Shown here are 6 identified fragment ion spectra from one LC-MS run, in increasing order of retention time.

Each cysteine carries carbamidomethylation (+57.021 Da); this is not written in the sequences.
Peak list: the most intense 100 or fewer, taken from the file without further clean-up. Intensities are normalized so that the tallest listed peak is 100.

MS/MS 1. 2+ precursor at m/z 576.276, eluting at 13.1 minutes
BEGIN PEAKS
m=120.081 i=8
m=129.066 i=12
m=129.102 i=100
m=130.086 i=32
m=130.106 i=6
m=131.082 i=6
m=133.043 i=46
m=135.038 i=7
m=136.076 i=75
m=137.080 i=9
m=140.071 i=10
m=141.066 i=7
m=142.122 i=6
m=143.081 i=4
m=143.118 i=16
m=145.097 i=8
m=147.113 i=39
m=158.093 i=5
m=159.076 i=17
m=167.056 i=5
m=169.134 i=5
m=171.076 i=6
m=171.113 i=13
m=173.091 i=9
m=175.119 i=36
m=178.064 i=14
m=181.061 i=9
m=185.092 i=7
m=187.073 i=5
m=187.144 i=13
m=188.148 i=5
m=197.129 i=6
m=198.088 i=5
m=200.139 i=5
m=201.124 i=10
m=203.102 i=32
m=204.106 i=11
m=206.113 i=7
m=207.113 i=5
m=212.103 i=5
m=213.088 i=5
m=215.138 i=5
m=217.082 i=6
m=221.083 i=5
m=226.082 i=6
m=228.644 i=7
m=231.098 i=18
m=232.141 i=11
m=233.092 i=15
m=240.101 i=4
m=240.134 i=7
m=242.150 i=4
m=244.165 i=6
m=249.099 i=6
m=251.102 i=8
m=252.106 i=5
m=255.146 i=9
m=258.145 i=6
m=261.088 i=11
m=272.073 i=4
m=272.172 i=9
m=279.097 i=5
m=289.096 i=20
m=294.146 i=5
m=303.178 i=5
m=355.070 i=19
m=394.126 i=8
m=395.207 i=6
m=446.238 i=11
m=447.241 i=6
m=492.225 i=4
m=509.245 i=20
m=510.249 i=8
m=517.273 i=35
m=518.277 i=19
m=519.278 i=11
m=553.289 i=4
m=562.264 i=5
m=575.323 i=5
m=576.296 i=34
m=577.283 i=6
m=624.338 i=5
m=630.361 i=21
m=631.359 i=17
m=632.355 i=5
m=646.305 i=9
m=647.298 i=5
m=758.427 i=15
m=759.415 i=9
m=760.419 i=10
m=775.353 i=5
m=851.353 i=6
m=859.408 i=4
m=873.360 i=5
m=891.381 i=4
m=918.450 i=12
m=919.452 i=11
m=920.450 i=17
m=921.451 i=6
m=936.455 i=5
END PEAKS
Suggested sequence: TECQIASSPR as its M+3 isotope
How sure: 0.99
Elemental formula: C45H77N15O18S
Order taken from the database: T1-E2
Fragment assignments: 175.119 (y1) | 272.172 (y2) | 446.238 (y4) | 517.273 (y5) | 630.361 (y6) | 758.427 (y7) | 918.450 (y8) | 231.098 (b2) | 158.093 (y1-NH3) | 255.146 (y2-NH3) | 213.088 (b2-H2O) | 203.102 (a2) | 133.043 (imm(C(cam))) | 204.106 (a2 isotope) | 447.241 (y4 isotope) | 518.277 (y5 isotope) | 519.278 (y5 2nd isotope) | 631.359 (y6 isotope) | 919.452 (y8 isotope) | 920.450 (y8 2nd isotope) | 921.451 (y8 3rd isotope)

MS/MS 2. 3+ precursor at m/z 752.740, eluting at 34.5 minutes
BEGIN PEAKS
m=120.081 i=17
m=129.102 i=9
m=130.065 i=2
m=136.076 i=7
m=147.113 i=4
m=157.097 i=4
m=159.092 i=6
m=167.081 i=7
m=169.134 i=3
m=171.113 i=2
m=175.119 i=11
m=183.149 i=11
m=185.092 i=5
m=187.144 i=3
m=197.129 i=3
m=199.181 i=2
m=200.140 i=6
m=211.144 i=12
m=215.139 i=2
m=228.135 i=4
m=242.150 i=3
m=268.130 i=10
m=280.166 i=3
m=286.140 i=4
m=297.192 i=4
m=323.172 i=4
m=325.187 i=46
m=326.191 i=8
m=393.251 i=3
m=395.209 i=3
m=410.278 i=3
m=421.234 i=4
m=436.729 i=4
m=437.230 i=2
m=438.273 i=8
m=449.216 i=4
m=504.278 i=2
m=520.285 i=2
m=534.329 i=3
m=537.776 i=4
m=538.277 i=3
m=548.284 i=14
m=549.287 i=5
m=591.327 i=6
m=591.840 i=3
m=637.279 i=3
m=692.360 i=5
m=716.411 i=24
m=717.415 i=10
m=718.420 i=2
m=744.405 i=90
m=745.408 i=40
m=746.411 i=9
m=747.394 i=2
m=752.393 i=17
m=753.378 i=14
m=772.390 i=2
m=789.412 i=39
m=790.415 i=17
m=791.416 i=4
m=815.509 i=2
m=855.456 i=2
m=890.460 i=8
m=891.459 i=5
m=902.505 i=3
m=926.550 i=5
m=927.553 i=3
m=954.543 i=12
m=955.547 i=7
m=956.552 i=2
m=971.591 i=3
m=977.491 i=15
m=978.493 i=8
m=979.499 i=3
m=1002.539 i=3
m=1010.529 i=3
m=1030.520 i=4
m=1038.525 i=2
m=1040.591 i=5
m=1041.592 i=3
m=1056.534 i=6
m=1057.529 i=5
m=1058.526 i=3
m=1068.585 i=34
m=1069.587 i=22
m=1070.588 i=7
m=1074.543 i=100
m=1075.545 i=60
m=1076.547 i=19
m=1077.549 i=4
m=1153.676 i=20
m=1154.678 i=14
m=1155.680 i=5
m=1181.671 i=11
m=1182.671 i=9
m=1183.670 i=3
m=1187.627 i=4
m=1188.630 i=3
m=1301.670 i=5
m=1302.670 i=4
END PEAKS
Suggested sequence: RYEVPVPLNLPSTPTSSIER as its M+1 isotope
How sure: 0.99
Elemental formula: C100H163N27O32
From protein: Maltase-glucoamylase (MGAM, A0A8V0XE23)
Order taken from the database: R1-E3, T15-S16, S17-E19
Fragment assignments: 175.119 (y1) | 504.278 (y4) | 692.360 (y6) | 789.412 (y7) | 395.209 (y7^2+) | 890.460 (y8) | 977.491 (y9) | 1074.543 (y10) | 537.776 (y10^2+) | 1187.627 (y11) | 1301.670 (y12) | 449.216 (b3) | 548.284 (b4) | 323.172 (b5^2+) | 744.405 (b6) | 421.234 (b7^2+) | 954.543 (b8) | 1068.585 (b9) | 1181.671 (b10) | 772.390 (y7-NH3) | 436.729 (y8-H2O^2+) | 1056.534 (y10-H2O) | 520.285 (a4) | 716.411 (a6) | 926.550 (a8) | 1040.591 (a9) | 1153.676 (a10) | 157.097 (int PS-CO) | 167.081 (int PS-H2O) | 169.134 (int VP-CO) | 183.149 (int PL-CO) | 185.092 (int PS) | 197.129 (int VP) | 200.140 (int LN-CO) | 211.144 (int PL) | 228.135 (int LN) | 268.130 (int PST-H2O) | 286.140 (int PST) | 325.187 (int PLN) | 393.251 (int VPVP) | 438.273 (int PLNL) | 136.076 (imm(Y)) | 326.191 (int PLN isotope) | 437.230 (y8-H2O^2+ isotope) | 538.277 (y10^2+ isotope) | 549.287 (b4 isotope) | 717.415 (a6 isotope) | 718.420 (a6 2nd isotope) | 745.408 (b6 isotope) | 746.411 (b6 2nd isotope) | 790.415 (y7 isotope) | 791.416 (y7 2nd isotope) | 891.459 (y8 isotope) | 927.553 (a8 isotope) | 955.547 (b8 isotope) | 956.552 (b8 2nd isotope) | 978.493 (y9 isotope) | 979.499 (y9 2nd isotope) | 1041.592 (a9 isotope) | 1057.529 (y10-H2O isotope) | 1058.526 (y10-H2O 2nd isotope) | 1069.587 (b9 isotope) | 1070.588 (b9 2nd isotope) | 1075.545 (y10 isotope) | 1076.547 (y10 2nd isotope) | 1077.549 (y10 3rd isotope) | 1154.678 (a10 isotope) | 1155.680 (a10 2nd isotope) | 1182.671 (b10 isotope) | 1183.670 (b10 2nd isotope) | 1188.630 (y11 isotope) | 1302.670 (y12 isotope)

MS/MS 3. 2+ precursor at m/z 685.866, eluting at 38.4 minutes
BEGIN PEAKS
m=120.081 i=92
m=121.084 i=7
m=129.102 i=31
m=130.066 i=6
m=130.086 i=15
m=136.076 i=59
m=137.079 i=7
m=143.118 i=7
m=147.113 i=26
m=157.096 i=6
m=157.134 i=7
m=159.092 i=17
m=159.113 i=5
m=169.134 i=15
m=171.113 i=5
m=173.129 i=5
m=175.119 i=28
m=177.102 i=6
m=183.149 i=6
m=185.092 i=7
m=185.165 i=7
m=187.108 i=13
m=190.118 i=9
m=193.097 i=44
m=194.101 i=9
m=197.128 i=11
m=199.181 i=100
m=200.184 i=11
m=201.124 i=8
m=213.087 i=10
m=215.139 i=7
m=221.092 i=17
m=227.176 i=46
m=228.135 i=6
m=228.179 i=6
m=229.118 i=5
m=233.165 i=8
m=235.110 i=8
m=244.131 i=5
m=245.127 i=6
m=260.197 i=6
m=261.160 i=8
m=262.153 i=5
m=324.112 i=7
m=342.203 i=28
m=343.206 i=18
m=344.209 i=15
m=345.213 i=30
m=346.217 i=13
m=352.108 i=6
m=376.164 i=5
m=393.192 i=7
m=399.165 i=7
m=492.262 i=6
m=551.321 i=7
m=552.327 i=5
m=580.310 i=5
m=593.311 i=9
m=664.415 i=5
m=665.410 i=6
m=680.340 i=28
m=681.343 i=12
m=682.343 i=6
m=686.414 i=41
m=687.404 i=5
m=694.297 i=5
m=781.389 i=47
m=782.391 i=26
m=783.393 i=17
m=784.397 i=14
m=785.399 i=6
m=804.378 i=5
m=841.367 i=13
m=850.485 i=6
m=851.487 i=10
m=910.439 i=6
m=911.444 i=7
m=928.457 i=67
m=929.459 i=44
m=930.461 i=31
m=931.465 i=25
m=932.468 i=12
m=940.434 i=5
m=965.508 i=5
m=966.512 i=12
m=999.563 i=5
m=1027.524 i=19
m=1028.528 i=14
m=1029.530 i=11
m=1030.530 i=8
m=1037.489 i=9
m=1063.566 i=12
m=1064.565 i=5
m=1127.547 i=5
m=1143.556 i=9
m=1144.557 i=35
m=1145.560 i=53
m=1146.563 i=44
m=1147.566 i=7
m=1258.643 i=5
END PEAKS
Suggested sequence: LLDVFTSTVMSR as its M+2 isotope
How sure: 0.99
Elemental formula: C60H101N15O19S
Order taken from the database: none
Fragment assignments: 175.119 (y1) | 262.153 (y2) | 393.192 (y3) | 492.262 (y4) | 593.311 (y5) | 680.340 (y6) | 781.389 (y7) | 928.457 (y8) | 1027.524 (y9) | 227.176 (b2) | 342.203 (b3) | 245.127 (y2-NH3) | 376.164 (y3-NH3) | 910.439 (y8-H2O) | 199.181 (a2) | 173.129 (int TV-CO) | 201.124 (int TV) | 229.118 (int LD) | 120.081 (imm(F)) | 121.084 (imm(F) isotope) | 200.184 (a2 isotope) | 228.179 (b2 isotope) | 681.343 (y6 isotope) | 682.343 (y6 2nd isotope) | 782.391 (y7 isotope) | 783.393 (y7 2nd isotope) | 784.397 (y7 3rd isotope) | 911.444 (y8-H2O isotope) | 929.459 (y8 isotope) | 930.461 (y8 2nd isotope) | 931.465 (y8 3rd isotope) | 1028.528 (y9 isotope) | 1029.530 (y9 2nd isotope) | 1030.530 (y9 3rd isotope)

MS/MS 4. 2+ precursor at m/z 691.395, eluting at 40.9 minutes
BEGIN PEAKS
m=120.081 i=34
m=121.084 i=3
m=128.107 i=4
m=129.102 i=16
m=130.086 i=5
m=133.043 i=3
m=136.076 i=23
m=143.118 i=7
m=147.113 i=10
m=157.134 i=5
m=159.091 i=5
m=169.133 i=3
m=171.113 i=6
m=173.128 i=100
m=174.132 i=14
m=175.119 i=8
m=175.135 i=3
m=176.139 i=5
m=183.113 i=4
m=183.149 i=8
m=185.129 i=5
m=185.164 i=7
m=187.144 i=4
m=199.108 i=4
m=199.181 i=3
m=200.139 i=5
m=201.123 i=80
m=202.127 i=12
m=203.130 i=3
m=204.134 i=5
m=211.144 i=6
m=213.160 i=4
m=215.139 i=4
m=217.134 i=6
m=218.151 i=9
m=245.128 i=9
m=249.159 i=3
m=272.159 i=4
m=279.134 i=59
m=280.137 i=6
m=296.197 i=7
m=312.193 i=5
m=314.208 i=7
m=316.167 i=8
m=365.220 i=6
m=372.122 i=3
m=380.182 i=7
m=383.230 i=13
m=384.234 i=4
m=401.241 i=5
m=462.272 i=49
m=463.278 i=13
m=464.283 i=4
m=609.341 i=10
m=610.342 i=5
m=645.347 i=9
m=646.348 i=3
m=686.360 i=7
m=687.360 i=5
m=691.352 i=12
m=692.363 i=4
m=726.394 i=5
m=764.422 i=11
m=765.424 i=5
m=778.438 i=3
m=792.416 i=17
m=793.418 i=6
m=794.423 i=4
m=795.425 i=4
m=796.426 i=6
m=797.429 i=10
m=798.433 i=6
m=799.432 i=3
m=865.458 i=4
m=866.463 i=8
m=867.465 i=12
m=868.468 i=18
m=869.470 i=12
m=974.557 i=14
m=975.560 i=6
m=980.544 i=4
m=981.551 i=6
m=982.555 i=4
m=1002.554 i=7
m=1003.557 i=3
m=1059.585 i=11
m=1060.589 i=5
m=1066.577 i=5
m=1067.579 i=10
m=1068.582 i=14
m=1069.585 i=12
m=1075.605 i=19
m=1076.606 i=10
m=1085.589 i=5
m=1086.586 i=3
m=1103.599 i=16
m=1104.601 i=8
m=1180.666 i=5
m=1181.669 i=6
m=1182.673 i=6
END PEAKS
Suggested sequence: TVISIAANFPFAK as its M+3 isotope
How sure: 0.99
Elemental formula: C66H103N15O17
Order taken from the database: T1-V2, A6-N8
Fragment assignments: 147.113 (y1) | 218.151 (y2) | 365.220 (y3) | 462.272 (y4) | 609.341 (y5) | 865.458 (y8) | 201.123 (b2) | 314.208 (b3) | 401.241 (b4) | 129.102 (y1-H2O) | 130.086 (y1-NH3) | 200.139 (y2-H2O) | 183.113 (b2-H2O) | 296.197 (b3-H2O) | 383.230 (b4-H2O) | 173.128 (a2) | 272.159 (int SIA) | 316.167 (int PFA) | 120.081 (imm(F)) | 121.084 (imm(F) isotope) | 174.132 (a2 isotope) | 175.135 (a2 2nd isotope) | 202.127 (b2 isotope) | 203.130 (b2 2nd isotope) | 384.234 (b4-H2O isotope) | 463.278 (y4 isotope) | 464.283 (y4 2nd isotope) | 610.342 (y5 isotope) | 866.463 (y8 isotope) | 867.465 (y8 2nd isotope) | 868.468 (y8 3rd isotope)

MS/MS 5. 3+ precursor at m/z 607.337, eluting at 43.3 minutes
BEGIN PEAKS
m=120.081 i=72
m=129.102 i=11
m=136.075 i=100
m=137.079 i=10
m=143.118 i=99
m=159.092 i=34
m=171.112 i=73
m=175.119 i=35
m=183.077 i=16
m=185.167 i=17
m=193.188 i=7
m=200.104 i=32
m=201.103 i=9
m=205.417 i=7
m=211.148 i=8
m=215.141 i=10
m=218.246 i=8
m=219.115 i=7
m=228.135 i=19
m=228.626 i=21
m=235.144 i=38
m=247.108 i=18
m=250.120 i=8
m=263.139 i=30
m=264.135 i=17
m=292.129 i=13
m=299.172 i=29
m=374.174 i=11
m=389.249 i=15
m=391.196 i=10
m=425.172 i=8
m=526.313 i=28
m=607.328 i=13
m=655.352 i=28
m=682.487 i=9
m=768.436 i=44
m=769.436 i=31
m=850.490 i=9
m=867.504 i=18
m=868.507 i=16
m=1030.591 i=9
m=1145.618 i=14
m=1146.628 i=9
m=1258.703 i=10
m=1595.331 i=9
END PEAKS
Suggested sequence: VAQYVLNYVLEHTLR as its M+2 isotope
How sure: 0.99
Elemental formula: C84H132N22O23
Order taken from the database: V1-A2, Y4-Y8, T13-L14
Fragment assignments: 175.119 (y1) | 389.249 (y3) | 526.313 (y4) | 655.352 (y5) | 768.436 (y6) | 867.504 (y7) | 171.112 (b2) | 299.172 (b3) | 143.118 (a2) | 200.104 (int AQ) | 228.135 (int LN) | 235.144 (int YV-CO) | 263.139 (int YV) | 264.135 (int QY-CO) | 292.129 (int QY) | 391.196 (int QYV) | 136.075 (imm(Y)) | 137.079 (imm(Y) isotope) | 769.436 (y6 isotope) | 868.507 (y7 isotope)

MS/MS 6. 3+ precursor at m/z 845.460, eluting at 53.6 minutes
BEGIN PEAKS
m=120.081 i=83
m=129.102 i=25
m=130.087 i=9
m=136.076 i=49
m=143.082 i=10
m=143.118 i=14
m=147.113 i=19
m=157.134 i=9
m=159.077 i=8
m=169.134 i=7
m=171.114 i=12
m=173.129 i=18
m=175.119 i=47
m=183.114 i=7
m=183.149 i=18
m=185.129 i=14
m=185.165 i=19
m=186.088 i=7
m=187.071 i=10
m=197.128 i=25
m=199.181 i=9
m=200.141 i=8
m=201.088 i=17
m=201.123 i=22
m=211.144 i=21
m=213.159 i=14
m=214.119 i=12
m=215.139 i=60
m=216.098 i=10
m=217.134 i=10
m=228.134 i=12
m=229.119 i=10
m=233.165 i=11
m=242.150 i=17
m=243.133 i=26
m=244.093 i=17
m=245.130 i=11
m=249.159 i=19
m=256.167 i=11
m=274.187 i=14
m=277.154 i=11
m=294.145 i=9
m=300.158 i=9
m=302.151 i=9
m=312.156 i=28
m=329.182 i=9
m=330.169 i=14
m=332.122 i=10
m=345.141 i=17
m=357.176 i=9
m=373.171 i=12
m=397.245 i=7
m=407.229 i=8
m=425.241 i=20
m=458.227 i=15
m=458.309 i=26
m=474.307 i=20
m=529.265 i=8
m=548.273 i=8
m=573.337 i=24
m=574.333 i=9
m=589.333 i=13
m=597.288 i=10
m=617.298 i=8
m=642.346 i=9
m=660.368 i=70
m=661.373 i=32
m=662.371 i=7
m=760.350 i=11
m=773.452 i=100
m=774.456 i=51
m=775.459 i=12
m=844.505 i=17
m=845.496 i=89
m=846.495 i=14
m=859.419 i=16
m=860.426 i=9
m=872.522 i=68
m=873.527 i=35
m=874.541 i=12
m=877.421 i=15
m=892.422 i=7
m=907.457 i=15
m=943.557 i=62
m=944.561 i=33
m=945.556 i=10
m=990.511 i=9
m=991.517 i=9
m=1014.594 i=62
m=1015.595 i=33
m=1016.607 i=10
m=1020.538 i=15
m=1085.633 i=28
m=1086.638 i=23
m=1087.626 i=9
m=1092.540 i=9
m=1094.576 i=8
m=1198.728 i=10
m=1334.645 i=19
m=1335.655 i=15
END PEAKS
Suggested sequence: EISIGDYVLTGGELAAAVIADSIVR as its M+2 isotope
How sure: 0.99
Elemental formula: C112H186N28O38
Order taken from the database: E1-I2, I4-V8, T10-E13, S22-I23
Fragment assignments: 175.119 (y1) | 274.187 (y2) | 474.307 (y4) | 589.333 (y5) | 660.368 (y6) | 773.452 (y7) | 872.522 (y8) | 943.557 (y9) | 1014.594 (y10) | 1085.633 (y11) | 1198.728 (y12) | 243.133 (b2) | 330.169 (b3) | 877.421 (b8) | 990.511 (b9) | 1334.645 (b13) | 312.156 (b3-H2O) | 425.241 (b4-H2O) | 597.288 (b6-H2O) | 760.350 (b7-H2O) | 859.419 (b8-H2O) | 215.139 (a2) | 143.082 (int AA) | 143.118 (int IG-CO) | 157.134 (int LA-CO) | 159.077 (int TG) | 171.114 (int IG) | 173.129 (int IS-CO) | 183.114 (int IS-H2O) | 185.129 (int LA) | 185.165 (int VL-CO) | 187.071 (int GE) | 201.123 (int IS) | 213.159 (int VL) | 214.119 (int AAA) | 216.098 (int TGG) | 242.150 (int AAV) | 244.093 (int GGE) | 256.167 (int LAA) | 300.158 (int GEL) | 329.182 (int LTGG) | 345.141 (int TGGE) | 357.176 (int GGEL) | 373.171 (int SIGD) | 136.076 (imm(Y)) | 661.373 (y6 isotope) | 662.371 (y6 2nd isotope) | 774.456 (y7 isotope) | 775.459 (y7 2nd isotope) | 860.426 (b8-H2O isotope) | 873.527 (y8 isotope) | 944.561 (y9 isotope) | 945.556 (y9 2nd isotope) | 991.517 (b9 isotope) | 1015.595 (y10 isotope) | 1016.607 (y10 2nd isotope) | 1086.638 (y11 isotope) | 1335.655 (b13 isotope)

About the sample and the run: The peptides result from digestion with trypsin. MS2 spectra: HCD, acquired on Q Exactive HF.